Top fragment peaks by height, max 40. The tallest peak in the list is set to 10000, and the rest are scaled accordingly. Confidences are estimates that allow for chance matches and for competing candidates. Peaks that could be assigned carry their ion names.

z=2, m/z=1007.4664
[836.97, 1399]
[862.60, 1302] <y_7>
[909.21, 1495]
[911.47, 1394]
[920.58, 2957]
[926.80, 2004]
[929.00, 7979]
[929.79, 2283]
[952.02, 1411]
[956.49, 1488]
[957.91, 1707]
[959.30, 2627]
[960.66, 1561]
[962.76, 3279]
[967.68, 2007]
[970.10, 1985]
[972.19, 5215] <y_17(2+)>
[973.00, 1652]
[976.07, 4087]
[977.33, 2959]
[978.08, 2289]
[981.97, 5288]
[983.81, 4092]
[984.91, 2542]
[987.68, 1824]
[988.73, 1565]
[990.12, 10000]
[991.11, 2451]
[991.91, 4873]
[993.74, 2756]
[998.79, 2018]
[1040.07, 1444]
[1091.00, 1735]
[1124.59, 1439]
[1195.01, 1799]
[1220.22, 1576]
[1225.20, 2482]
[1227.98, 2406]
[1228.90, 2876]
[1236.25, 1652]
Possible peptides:
#1 ASPSSEDIHEVVEEEQTK (confidence 60%)
#2 other (confidence 40%)

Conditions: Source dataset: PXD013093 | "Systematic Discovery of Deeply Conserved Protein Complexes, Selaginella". The analysed material came from Selaginella moellendorffii. Conditions of this sample: run type: fraction series; material: green tissue; extract: native protein extract, size exclusion chromatography; fraction: SEC fraction 06. Protease for the digest: trypsin. Mass spectrometer: Orbitrap Fusion Lumos. Fragments were measured at unit resolution, so match them within 0.5 m/z.